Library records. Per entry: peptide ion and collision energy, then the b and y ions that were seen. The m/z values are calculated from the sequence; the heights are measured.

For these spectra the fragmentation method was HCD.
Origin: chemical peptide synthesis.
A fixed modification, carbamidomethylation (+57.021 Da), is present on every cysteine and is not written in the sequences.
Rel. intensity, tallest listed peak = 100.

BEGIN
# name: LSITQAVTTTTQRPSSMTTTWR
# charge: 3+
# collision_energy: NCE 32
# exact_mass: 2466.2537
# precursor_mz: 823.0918
175.1190 = 11 "y1"
201.1234 = 14 "b2"
314.2074 = 2 "b3"
361.1983 = 2 "y2"
415.2551 = 6 "b4"
543.3137 = 2 "b5"
563.2936 = 1 "y4"
611.8035 = 3 "y10(2+)"
614.3508 = 2 "b6"
664.3413 = 1 "y5"
675.8328 = 3 "y11(2+)"
726.3566 = 8 "y12(2+)"
776.8805 = 11 "y13(2+)"
827.4043 = 21 "y14(2+)"
877.9282 = 86 "y15(2+)"
882.4138 = 1 "y7"
927.4623 = 79 "y16(2+)"
962.9809 = 100 "y17(2+)"
1027.0103 = 58 "y18(2+)"
1066.4987 = 17 "y9"
1077.5341 = 73 "y19(2+)"
1134.0760 = 11 "y20(2+)"
1177.5920 = 12 "y21(2+)"
END

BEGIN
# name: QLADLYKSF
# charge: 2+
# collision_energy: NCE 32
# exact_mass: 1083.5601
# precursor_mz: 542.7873
166.0863 = 100 "y1"
242.1499 = 21 "b2"
253.1183 = 84 "y2"
313.1870 = 11 "b3"
381.2133 = 93 "y3"
428.2140 = 7 "b4"
460.2478 = 16 "b8(2+)"
544.2766 = 58 "y4"
657.3607 = 42 "y5"
772.3876 = 41 "y6"
843.4247 = 47 "y7"
919.4883 = 11 "b8"
956.5088 = 7 "y8"
END

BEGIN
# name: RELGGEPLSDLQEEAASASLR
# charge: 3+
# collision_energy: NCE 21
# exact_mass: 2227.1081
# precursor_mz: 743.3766
175.1190 = 11 "y1"
286.1510 = 2 "b2"
288.2030 = 13 "y2"
321.6639 = 1 "b6(2+)"
370.1903 = 16 "b7(2+)"
375.2350 = 45 "y3"
399.2350 = 6 "b3"
402.7141 = 3 "y8(2+)"
426.7323 = 10 "b8(2+)"
446.2722 = 48 "y4"
456.2565 = 2 "b4"
467.2354 = 9 "y9(2+)"
470.2484 = 9 "b9(2+)"
513.2780 = 3 "b5"
527.7618 = 45 "b10(2+)"
531.2647 = 24 "y10(2+)"
533.3042 = 100 "y5"
584.3038 = 47 "b11(2+)"
587.8068 = 12 "y11(2+)"
604.3413 = 100 "y6"
642.3206 = 70 "b6"
645.3203 = 3 "y12(2+)"
648.3331 = 54 "b12(2+)"
675.3784 = 87 "y7"
688.8362 = 7 "y13(2+)"
712.8544 = 80 "b13(2+)"
739.3734 = 3 "b7"
777.3757 = 73 "b14(2+)"
793.9047 = 23 "y15(2+)"
804.4210 = 87 "y8"
812.8943 = 83 "b15(2+)"
848.4128 = 51 "b16(2+)"
852.4574 = 29 "b8"
891.9288 = 21 "b17(2+)"
915.4474 = 8 "y18(2+)"
927.4474 = 7 "b18(2+)"
933.4636 = 84 "y9"
939.4894 = 14 "b9"
970.9634 = 7 "b19(2+)"
971.9894 = 4 "y19(2+)"
1027.5055 = 2 "b20(2+)"
1054.5164 = 47 "b10"
1061.5222 = 46 "y10"
1167.6005 = 29 "b11"
1174.6062 = 4 "y11"
1289.6332 = 4 "y12"
1295.6591 = 14 "b12"
1376.6652 = 5 "y13"
1424.7015 = 4 "b13"
END

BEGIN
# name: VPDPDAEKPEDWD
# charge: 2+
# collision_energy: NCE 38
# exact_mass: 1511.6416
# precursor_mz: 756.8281
134.0448 = 12 "y1"
197.1284 = 27 "b2"
312.1554 = 38 "b3"
320.1241 = 18 "y2"
435.1510 = 7 "y3"
524.2351 = 7 "b5"
601.2540 = 41 "y10(2+)"
661.2464 = 100 "y5"
707.2939 = 9 "y12(2+)"
724.3148 = 6 "b7"
789.3414 = 38 "y6"
852.4098 = 6 "b8"
918.3840 = 9 "y7"
989.4211 = 30 "y8"
1104.4480 = 30 "y9"
1201.5007 = 53 "y10"
1316.5277 = 10 "y11"
END

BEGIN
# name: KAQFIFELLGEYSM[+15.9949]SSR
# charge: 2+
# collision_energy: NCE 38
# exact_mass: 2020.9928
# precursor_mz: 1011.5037
175.1190 = 59 "y1"
200.1394 = 56 "b2"
262.1510 = 41 "y2"
328.1979 = 88 "b3"
349.1830 = 47 "y3"
475.2664 = 100 "b4"
496.2184 = 6 "y4"
583.2504 = 12 "y5"
588.3504 = 74 "b5"
735.4188 = 21 "b6"
746.3138 = 29 "y6"
864.4614 = 32 "b7"
875.3564 = 15 "y7"
932.3778 = 97 "y8"
977.5455 = 29 "b8"
1045.4619 = 65 "y9"
1090.6295 = 15 "b9"
1158.5459 = 38 "y10"
1287.5885 = 29 "y11"
1434.6570 = 41 "y12"
1547.7410 = 12 "y13"
END

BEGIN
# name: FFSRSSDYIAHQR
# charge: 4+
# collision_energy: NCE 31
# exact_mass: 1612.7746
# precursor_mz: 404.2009
175.1190 = 24 "y1"
220.6219 = 21 "y3(2+)"
256.1404 = 17 "y4(2+)"
295.1441 = 2 "b2"
303.1775 = 22 "y2"
312.6824 = 6 "y5(2+)"
394.2141 = 7 "y6(2+)"
440.2365 = 48 "y3"
440.5532 = 16 "y11(3+)"
489.5760 = 21 "y12(3+)"
511.2736 = 100 "y4"
624.3576 = 16 "y5"
660.3262 = 3 "y11(2+)"
787.4210 = 2 "y6"
827.3682 = 5 "b7"
990.4316 = 1 "b8"
END

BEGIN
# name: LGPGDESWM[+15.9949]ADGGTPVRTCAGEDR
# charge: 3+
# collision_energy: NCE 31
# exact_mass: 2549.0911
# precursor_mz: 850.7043
171.1128 = 3 "b2"
175.1190 = 25 "y1"
290.1459 = 20 "y2"
325.1870 = 2 "b4"
440.2140 = 6 "b5"
476.2100 = 3 "y4"
482.7169 = 3 "y8(2+)"
547.2471 = 2 "y5"
569.2566 = 2 "b6"
580.7775 = 16 "y10(2+)"
631.3013 = 3 "y11(2+)"
656.2886 = 1 "b7"
659.8121 = 5 "y12(2+)"
688.3228 = 100 "y13(2+)"
707.2777 = 2 "y6"
745.8362 = 25 "y14(2+)"
781.3548 = 46 "y15(2+)"
808.3254 = 5 "y7"
842.3679 = 1 "b8"
854.8725 = 28 "y16(2+)"
947.9122 = 24 "y17(2+)"
991.4282 = 33 "y18(2+)"
1055.9495 = 13 "y19(2+)"
1113.4629 = 10 "y20(2+)"
1141.9736 = 19 "y21(2+)"
1160.5477 = 2 "y10"
1175.4674 = 1 "b11"
1190.5001 = 3 "y22(2+)"
1219.0107 = 3 "y23(2+)"
1375.6383 = 2 "y13"
END

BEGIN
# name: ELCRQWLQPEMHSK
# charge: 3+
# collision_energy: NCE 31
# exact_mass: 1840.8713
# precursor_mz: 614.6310
147.1128 = 6 "y1"
234.1448 = 4 "y2"
243.1339 = 6 "b2"
364.6734 = 22 "y6(2+)"
371.2037 = 10 "y3"
428.7027 = 7 "y7(2+)"
437.2054 = 8 "b6(2+)"
485.2448 = 7 "y8(2+)"
493.7475 = 8 "b7(2+)"
502.2442 = 12 "y4"
557.7767 = 3 "b8(2+)"
559.2657 = 10 "b4"
578.2844 = 6 "y9(2+)"
631.2868 = 8 "y5"
687.3243 = 10 "b5"
720.3643 = 6 "y11(2+)"
728.3396 = 100 "y6"
736.3447 = 8 "b11(2+)"
800.3796 = 14 "y12(2+)"
856.3982 = 15 "y7"
873.4036 = 22 "b6"
969.4822 = 11 "y8"
986.4877 = 19 "b7"
1114.5463 = 7 "b8"
END

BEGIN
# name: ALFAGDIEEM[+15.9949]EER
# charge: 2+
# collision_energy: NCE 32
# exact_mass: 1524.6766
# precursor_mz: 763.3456
175.1190 = 24 "y1"
185.1284 = 74 "b2"
304.1616 = 14 "y2"
332.1969 = 64 "b3"
403.2340 = 9 "b4"
433.2041 = 11 "y3"
562.2322 = 3 "y9(2+)"
575.2824 = 8 "b6"
580.2396 = 18 "y4"
597.7508 = 3 "y10(2+)"
671.2850 = 4 "y11(2+)"
709.2821 = 34 "y5"
838.3247 = 63 "y6"
951.4088 = 34 "y7"
1066.4358 = 23 "y8"
1123.4572 = 100 "y9"
1194.4943 = 67 "y10"
1341.5627 = 18 "y11"
END

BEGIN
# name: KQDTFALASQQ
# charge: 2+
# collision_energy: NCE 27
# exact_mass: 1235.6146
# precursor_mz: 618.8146
147.0764 = 100 "y1"
257.1608 = 2 "b2"
275.1350 = 25 "y2"
346.1741 = 3 "b6(2+)"
362.1670 = 34 "y3"
372.1878 = 7 "b3"
402.7162 = 14 "b7(2+)"
433.2041 = 28 "y4"
438.2347 = 16 "b8(2+)"
473.2354 = 7 "b4"
481.7507 = 7 "b9(2+)"
545.7800 = 2 "b10(2+)"
546.2882 = 14 "y5"
617.3253 = 6 "y6"
620.3038 = 15 "b5"
691.3409 = 37 "b6"
804.4250 = 75 "b7"
875.4622 = 72 "b8"
962.4942 = 28 "b9"
1090.5527 = 36 "b10"
END

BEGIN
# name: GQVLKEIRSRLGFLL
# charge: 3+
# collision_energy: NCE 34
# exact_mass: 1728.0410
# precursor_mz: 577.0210
132.1019 = 8 "y1"
186.0873 = 52 "b2"
245.1860 = 4 "y2"
285.1557 = 12 "b3"
398.2398 = 1 "b4"
481.3007 = 4 "y8(2+)"
537.8428 = 34 "y9(2+)"
602.3641 = 12 "y10(2+)"
655.3774 = 4 "b6"
666.4115 = 41 "y11(2+)"
669.4042 = 2 "b12(2+)"
722.9536 = 88 "y12(2+)"
742.9384 = 3 "b13(2+)"
772.4878 = 100 "y13(2+)"
799.4805 = 3 "b14(2+)"
805.4930 = 2 "y7"
END

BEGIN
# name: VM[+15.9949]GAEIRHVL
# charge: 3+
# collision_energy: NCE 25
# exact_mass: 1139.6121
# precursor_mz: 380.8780
132.1019 = 12 "y1"
231.1703 = 13 "y2"
247.1111 = 8 "b2"
319.2108 = 22 "y5(2+)"
375.1697 = 2 "b4"
383.7321 = 5 "y6(2+)"
387.2024 = 2 "b7(2+)"
419.2507 = 4 "y7(2+)"
447.7614 = 100 "y8(2+)"
455.7318 = 60 "b8(2+)"
504.2122 = 3 "b5"
505.2660 = 6 "b9(2+)"
521.2791 = 99 "y9(2+)"
524.3303 = 9 "y4"
637.4144 = 8 "y5"
766.4570 = 10 "y6"
773.3975 = 2 "b7"
837.4941 = 3 "y7"
894.5156 = 4 "y8"
910.4564 = 3 "b8"
END

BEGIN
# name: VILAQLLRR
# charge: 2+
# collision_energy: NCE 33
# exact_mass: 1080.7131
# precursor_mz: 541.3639
175.1190 = 100 "y1"
213.1598 = 88 "b2"
326.2438 = 30 "b3"
331.2201 = 5 "y2"
343.2270 = 5 "y5(2+)"
378.7456 = 15 "y6(2+)"
397.2809 = 9 "b4"
435.2876 = 62 "y7(2+)"
444.3041 = 7 "y3"
454.3080 = 3 "b8(2+)"
491.8297 = 34 "y8(2+)"
525.3395 = 7 "b5"
557.3882 = 10 "y4"
638.4236 = 7 "b6"
685.4468 = 17 "y5"
756.4839 = 31 "y6"
869.5679 = 37 "y7"
907.6088 = 54 "b8"
982.6520 = 3 "y8"
END